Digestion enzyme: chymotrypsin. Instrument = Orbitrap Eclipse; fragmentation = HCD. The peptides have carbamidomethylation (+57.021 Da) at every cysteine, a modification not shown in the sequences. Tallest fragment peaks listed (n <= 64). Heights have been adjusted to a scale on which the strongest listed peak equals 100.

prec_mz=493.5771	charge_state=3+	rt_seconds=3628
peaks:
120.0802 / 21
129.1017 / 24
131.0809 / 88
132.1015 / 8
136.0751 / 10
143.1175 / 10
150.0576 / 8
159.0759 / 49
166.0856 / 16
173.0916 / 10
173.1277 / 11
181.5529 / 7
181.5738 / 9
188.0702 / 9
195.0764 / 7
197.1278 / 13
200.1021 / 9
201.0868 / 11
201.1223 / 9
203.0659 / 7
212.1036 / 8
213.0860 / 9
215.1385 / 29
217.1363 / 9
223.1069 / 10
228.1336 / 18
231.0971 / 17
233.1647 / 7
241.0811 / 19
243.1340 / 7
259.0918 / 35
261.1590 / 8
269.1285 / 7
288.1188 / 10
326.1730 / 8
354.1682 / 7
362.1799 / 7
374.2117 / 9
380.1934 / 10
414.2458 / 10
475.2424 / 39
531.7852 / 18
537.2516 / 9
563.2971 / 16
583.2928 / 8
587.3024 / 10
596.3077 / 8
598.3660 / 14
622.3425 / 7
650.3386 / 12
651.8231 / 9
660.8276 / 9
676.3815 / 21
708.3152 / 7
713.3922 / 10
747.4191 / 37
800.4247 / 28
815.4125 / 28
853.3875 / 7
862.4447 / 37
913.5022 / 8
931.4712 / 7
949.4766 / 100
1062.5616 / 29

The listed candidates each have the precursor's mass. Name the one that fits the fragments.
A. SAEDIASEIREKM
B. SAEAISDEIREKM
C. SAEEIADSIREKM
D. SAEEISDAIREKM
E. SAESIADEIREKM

D, i.e. SAEEISDAIREKM. Matched b and y ions per candidate: 7 for A, 7 for B, 11 for C, 14 for D and 7 for E.

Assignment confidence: confident, 99%
What each peak is: y1 +M at 150.0576 | y4 +REK at 563.2971 | y5 +I at 676.3815 | y6 +A at 747.4191 | y6^2 at 374.2117 | y7 +D at 862.4447 | y8 +S at 949.4766 | y8^2 at 475.2424 | y9 +I at 1062.5616 | y9^2 at 531.7852 | y10^2 +E at 596.3077 | y11^2 +E at 660.8276 | b2 +SA at 159.0759 | b3 +E at 288.1188 | y8-H2O at 931.4712 | y10-H2O^2 at 587.3024 | y11-H2O^2 at 651.8231 | a2 at 131.0809 | int(AE-CO) at 173.0916 | int(IS-CO) at 173.1277 | int(AE) at 201.0868 | int(IS) at 201.1223 | int(SD) at 203.0659 | int(EI-CO) at 215.1385 | int(EE-CO) at 231.0971 | int(EE-H2O) at 241.0811 | int(EI) at 243.1340 | int(EE) at 259.0918 | int(REK) at 414.2458